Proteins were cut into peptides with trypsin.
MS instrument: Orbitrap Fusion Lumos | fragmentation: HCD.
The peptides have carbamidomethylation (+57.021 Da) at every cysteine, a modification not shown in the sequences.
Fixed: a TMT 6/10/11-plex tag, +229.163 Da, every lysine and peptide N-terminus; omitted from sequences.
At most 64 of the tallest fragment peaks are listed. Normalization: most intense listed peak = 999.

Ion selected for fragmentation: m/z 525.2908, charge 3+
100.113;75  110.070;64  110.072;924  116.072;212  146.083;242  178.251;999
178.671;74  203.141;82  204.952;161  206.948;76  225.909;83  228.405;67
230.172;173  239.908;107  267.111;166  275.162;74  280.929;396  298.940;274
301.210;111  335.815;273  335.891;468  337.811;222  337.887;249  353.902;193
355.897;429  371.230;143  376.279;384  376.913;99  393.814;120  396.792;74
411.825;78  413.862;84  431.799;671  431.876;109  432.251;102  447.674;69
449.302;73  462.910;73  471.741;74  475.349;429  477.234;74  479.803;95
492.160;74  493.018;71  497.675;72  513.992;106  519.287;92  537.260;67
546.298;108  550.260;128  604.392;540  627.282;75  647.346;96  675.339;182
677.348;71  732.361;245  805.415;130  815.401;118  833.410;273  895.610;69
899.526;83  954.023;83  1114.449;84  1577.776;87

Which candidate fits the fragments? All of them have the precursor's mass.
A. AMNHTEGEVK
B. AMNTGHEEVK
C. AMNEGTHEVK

Pick C, AMNEGTHEVK.

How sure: 0.99
Peak identities: imm. H 110.072, y3+ 604.392, y2+ 475.349, y1+ 376.279, b6+ 833.410, b5+ 732.361, b4+ 675.339, whole tag 230.172, y4++ 371.230, a6+ 805.415, b8++ 550.260, b6-H2O+ 815.401, b1+ 301.210, b3+ 546.298, b2+ 432.251, a4+ 647.346, precursor-H2O+++ 519.287, y6+ 899.526